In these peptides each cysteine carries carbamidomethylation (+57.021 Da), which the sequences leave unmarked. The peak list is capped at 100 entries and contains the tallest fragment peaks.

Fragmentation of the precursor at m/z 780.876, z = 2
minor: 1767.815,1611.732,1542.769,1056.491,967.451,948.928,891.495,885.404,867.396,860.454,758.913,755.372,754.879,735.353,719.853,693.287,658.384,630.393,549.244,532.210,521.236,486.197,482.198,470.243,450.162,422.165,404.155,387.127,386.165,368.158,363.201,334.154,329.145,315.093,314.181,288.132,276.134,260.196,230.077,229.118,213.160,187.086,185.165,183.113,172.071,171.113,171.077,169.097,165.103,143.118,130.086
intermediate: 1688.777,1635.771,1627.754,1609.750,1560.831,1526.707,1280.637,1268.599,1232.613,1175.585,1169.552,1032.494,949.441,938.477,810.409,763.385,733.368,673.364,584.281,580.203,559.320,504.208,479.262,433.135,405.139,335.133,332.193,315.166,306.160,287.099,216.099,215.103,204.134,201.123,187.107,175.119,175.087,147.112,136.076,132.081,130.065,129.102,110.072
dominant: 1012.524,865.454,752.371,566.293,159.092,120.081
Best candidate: VDNGYFIWSFQGK - secure
PTMs: none; Backbone bonds with an ion: 11 of 12; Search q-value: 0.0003; Source protein: RRM domain-containing protein (NEMVEDRAFT_v1g113484, A7SCN6); Location: 511-523; Neutral mass: 1559.737 Da
Explained peaks: {"y1": 147.112, "y2": 204.134, "y3": 332.193, "y4": 479.262, "y5": 566.293, "y6": 752.371, "y7": 865.454, "y8": 1012.524, "y9": 1175.585, "y10": 1232.613, "b2": 215.103, "b3": 329.145, "b4": 386.165, "y1-H2O": 129.102, "y1-NH3": 130.086, "y3-H2O": 314.181, "y3-NH3": 315.166, "y6-NH3": 735.353, "b4-H2O": 368.158, "a2": 187.107, "int NG": 172.071, "int DN": 230.077, "int FQ": 276.134, "int DNG": 287.099, "int NGY": 335.133, "int DNGY": 450.162, "int WSFQ": 549.244, "imm. F": 120.081, "imm. Y": 136.076, "imm. W": 159.092}

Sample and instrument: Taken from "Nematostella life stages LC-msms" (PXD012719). The sample was prepared from Nematostella vectensis. The proteins had been digested by trypsin. Recorded on Q Exactive. Fragments with a clear isotope pattern were recalculated as singly charged ions.